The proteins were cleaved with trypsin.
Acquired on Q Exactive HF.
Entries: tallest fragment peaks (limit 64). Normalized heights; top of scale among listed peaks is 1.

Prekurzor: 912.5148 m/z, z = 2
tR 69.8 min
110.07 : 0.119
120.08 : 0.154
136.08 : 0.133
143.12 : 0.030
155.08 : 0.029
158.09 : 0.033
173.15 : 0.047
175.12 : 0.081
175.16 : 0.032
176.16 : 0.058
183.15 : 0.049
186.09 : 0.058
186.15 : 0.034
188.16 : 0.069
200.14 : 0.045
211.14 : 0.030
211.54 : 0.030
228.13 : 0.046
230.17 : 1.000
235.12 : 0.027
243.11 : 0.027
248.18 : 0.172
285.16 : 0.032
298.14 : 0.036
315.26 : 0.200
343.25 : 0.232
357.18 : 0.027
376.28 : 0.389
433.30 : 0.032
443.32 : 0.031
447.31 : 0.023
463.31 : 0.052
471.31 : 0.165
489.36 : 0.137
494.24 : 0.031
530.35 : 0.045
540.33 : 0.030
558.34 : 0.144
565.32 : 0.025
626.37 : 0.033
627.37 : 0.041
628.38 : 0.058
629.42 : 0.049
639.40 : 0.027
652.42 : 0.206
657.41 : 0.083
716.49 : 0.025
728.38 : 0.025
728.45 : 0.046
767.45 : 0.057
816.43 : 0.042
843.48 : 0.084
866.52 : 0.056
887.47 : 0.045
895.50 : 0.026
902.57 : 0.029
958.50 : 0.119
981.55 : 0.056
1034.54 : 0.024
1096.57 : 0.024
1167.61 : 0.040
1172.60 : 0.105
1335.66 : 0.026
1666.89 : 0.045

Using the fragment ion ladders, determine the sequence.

Neutral precursor mass: 1823.015 Da, from m/z 912.5148 at charge 2+.

The y ions, taken from the C-terminus, build up from water plus a proton (19.018):
y1 376.28: +357.26 = K(+229.16)
y2 489.36: +113.08 = L/I
y3 652.42: +163.06 = Y
y4 767.45: +115.03 = D
y5 866.52: +99.07 = V
y6 981.55: +115.03 = D
y7 1096.57: +115.02 = D
y8 1167.61: +71.04 = A
Remaining mass between the last y ion and MH+: 656.41 = an open gap

Series: b; read from: N-terminus; start: a proton (1.007):
b1 343.25: +342.24 = L/I with the terminal +229.16
b2 471.31: +128.06 = Q
b3 558.34: +87.03 = S
b4 657.41: +99.07 = V
b5 728.45: +71.04 = A
b6 843.48: +115.03 = D
b7 958.50: +115.02 = D
b9 1172.60: +214.10 = a gap consistent with D + V
b10 1335.66: +163.06 = Y
Mass difference, last b ion to MH+ minus H2O: 470.35 = a gap consistent with K(+229.16) + L/I

Record: peptide [TMT6plex]-IQSVADDVDYLK[TMT6plex], matched; mass 1823.008 Da, calculated. Telling L from I takes more than these masses.

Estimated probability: 0.99
Fragment annotation: 136.08: Y immonium; 230.17: tag ion; 315.26: a1; 343.25: b1; 376.28: y1; 443.32: a2; 471.31: b2; 489.36: y2; 530.35: a3; 540.33: b3-H2O; 558.34: b3; 629.42: a4; 639.40: b4-H2O; 652.42: y3; 657.41: b4; 728.45: b5; 767.45: y4; 843.48: b6; 866.52: y5; 958.50: b7; 981.55: y6; 1096.57: y7; 1167.61: y8; 1172.60: b9; 1335.66: b10